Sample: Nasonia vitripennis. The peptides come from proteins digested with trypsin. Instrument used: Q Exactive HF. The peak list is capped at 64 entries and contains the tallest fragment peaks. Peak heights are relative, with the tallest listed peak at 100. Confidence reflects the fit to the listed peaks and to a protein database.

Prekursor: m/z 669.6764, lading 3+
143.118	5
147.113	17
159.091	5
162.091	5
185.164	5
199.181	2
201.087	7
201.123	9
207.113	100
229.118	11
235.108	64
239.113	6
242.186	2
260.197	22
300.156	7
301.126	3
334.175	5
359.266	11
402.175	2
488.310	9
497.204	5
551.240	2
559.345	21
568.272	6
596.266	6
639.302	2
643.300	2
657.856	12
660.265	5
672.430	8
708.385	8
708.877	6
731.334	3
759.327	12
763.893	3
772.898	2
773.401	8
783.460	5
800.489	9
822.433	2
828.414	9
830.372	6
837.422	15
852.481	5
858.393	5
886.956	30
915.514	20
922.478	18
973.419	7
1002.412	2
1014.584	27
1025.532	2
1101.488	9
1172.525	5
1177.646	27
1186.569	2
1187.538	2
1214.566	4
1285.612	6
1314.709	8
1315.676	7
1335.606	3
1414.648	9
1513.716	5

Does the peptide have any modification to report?
No modification to report.

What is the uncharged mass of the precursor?
Result 2006.007 Da; calc: (m/z − 1.00728) × 3.

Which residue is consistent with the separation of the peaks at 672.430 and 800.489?
Measured gap 128.059 versus residue mass 128.059: a match to glutamine (Q).

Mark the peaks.
- 207.113: a2
- 235.108: b2
- 886.956: y15(2+)
- 1014.584: y9
- 1177.646: y10
- 260.197: y2
- 559.345: y5
- 915.514: y8
- 922.478: y16(2+)
- 147.113: y1
- 837.422: y14(2+)
- 657.856: y11(2+)
- 359.266: y3
- 229.118: int VE
- 800.489: y7
- 828.414: y14-H2O(2+)
- 488.310: y4
- 201.123: int VE-CO
- 1314.709: y11
- 672.430: y6
- 708.385: y12(2+)
- 300.156: int AVE
- 201.087: int AE
- 239.113: int TH
- 830.372: b7
- 783.460: y7-NH3
- 334.175: b3
- 763.893: y13-H2O(2+)
- 772.898: y13(2+)
- 242.186: y2-H2O
- 402.175: int THY

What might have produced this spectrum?
YAVEETHYVDQIAEVLK
Estimated confidence: 99%

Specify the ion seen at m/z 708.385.
The m/z 708.385 peak is y12(2+), meaning the last 12 residues (THYVDQIAEVLK), charge 2+.

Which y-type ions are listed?
y1, y2, y3, y4, y5, y6, y7, y8, y9, y10, y11, y12, y13, y14, y15 and y16.

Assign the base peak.
The identity of the m/z 207.113 peak is a2: the first 2 residues (YA), charge 1+, minus CO.